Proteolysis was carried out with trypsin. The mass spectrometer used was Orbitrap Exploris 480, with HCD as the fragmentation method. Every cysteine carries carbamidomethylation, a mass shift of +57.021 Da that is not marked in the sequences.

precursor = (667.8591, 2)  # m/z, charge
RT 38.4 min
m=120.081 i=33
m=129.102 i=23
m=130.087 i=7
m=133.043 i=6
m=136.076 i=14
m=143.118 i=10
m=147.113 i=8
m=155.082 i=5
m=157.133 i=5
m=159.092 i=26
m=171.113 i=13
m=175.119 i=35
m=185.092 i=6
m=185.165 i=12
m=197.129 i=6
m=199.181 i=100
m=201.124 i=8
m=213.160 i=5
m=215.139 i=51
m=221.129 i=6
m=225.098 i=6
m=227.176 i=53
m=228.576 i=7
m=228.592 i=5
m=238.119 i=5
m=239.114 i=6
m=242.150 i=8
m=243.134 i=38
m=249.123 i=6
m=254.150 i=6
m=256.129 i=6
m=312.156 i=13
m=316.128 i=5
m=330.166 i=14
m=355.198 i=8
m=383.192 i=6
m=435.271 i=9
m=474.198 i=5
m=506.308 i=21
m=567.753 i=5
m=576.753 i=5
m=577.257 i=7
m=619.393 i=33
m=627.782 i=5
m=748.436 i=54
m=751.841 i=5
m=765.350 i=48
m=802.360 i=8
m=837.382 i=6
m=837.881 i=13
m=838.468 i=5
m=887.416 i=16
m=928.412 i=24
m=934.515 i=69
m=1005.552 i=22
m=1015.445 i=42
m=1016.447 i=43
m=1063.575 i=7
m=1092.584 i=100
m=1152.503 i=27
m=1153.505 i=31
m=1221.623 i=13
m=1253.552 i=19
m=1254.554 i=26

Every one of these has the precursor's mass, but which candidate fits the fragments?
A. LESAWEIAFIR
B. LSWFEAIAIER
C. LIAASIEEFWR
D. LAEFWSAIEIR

LESAWEIAFIR, candidate A.

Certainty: almost certain
Fragment matches:
y9 1092.584
y7 934.515
y6 748.436
a2 215.139
b2 243.134
y1 175.119
immonium F 120.081
y5 619.393
immonium W 159.092
y8 1005.552
y4 506.308
b3 330.166
y10 1221.623
b3-H2O 312.156
y3 435.271
b4-H2O 383.192
int WE 316.128
int ESAW 474.198
Another precursor seems to contribute: LLVATTFTHSYPFCWR, 3+, precursor 667.00. Ions: b2 227.176, y5 765.350, y6 928.412, y7 1015.445, y8 1152.503, y9 1253.552